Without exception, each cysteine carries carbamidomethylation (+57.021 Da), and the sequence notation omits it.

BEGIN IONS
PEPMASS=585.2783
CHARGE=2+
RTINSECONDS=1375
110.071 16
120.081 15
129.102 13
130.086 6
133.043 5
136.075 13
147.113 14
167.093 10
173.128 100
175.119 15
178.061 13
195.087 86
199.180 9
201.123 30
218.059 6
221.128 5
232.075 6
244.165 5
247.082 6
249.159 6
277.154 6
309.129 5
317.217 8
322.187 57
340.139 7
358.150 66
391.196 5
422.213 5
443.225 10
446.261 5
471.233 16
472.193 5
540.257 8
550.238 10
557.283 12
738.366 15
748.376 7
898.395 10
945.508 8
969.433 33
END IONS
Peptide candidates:
  SIACYEEGLK (0.99)
Monoisotopic mass: 1168.5434 Da
Precursor mass error: -1.2 ppm
Share of listed intensity explained: 38%
Cleavages seen: 6 of 9
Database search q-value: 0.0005
From protein: Protein KINESIN LIGHT CHAIN-RELATED 1 (KLCR1, O81629)
Residues: 202-211
Peak identities: {"129.102": "y1-H2O", "130.086": "y1-NH3", "133.043": "imm(C(cam))", "136.075": "imm(Y)", "147.113": "y1", "173.128": "a2", "201.123": "b2", "244.165": "a3", "317.217": "y3", "446.261": "y4", "738.366": "y6", "898.395": "y7", "969.433": "y8"}

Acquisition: Taxon: Arabidopsis thaliana. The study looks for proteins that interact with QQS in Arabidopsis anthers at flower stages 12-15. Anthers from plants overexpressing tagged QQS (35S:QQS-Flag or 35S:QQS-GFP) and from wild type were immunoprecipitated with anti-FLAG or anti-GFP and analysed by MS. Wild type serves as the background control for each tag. The sample: material: anthers; time: flower stage 12-15; genotype: QQS overexpression (35S:QQS-Flag); extract: anti-FLAG immunoprecipitation. The sample was digested using trypsin. Run on LTQ, fragmented with HCD.